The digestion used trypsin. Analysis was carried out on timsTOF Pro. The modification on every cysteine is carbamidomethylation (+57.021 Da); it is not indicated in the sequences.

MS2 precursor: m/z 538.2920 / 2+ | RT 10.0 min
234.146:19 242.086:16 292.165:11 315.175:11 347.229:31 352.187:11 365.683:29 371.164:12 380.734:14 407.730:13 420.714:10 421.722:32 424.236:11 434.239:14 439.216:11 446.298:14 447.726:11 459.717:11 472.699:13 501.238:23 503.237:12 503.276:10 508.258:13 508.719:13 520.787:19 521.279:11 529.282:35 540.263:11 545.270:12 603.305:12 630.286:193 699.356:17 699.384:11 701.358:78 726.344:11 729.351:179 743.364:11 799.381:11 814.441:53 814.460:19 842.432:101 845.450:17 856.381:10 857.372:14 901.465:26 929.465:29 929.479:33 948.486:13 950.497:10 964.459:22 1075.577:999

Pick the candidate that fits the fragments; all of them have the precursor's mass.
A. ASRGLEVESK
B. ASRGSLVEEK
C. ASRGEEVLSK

ASRGEEVLSK, listed as C. The counts of b and y ions that match are 5 for A, 2 for B and 10 for C.

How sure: 99%
Fragment ions: y2 at 234.146 | y3 at 347.229 | y4 at 446.298 | b3 at 315.175 | b5 at 501.238 | b6 at 630.286 | b7 at 729.351 | b8 at 842.432 | b8 2+ at 421.722 | b9 at 929.465 | a7 at 701.358 | a8 at 814.441 | precursor-H2O 2+ at 529.282 | precursor at 1075.577